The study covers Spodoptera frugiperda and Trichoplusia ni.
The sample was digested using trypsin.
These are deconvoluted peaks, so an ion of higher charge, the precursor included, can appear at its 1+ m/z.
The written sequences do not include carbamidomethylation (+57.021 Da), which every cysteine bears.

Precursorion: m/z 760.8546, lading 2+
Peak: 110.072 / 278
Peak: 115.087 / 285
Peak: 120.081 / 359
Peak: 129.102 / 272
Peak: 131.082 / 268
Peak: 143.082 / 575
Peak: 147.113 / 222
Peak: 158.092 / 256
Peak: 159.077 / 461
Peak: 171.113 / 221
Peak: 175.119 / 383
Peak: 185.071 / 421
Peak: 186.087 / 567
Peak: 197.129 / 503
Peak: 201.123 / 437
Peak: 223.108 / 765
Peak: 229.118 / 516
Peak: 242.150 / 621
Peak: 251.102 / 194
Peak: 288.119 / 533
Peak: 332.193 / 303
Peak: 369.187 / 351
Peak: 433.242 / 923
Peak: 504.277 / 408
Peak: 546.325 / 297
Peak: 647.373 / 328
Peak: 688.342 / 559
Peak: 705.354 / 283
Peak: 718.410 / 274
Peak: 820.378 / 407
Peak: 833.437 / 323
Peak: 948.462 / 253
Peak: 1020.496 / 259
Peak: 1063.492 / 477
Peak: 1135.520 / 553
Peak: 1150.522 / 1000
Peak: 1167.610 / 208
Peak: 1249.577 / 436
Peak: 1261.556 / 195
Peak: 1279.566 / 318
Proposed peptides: {"AAVESN(+0.98)DDATITNAK": "very strong"}
Formula: C61H101N17O28
Calculated mass: 1519.7002 Da
Precursor error: -3.6 ppm
Cleavages seen: 12 of 14
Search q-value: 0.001
Precursor neutral mass: 1519.695 Da
Matched peaks: a2 115.087, y1-H2O 129.102, b2 143.082, y1 147.113, internal NA-CO 158.092, internal AV 171.113, internal NA 186.087, y2-NH3 201.123, internal VE 229.118, b3 242.150, internal DAT 288.119, y3 332.193, y4 433.242, y5 546.325, y6 647.373, y7 718.410, y8 833.437, y9 948.462, y10 1063.492, y11 1150.522, y12-H2O 1261.556, y12 1279.566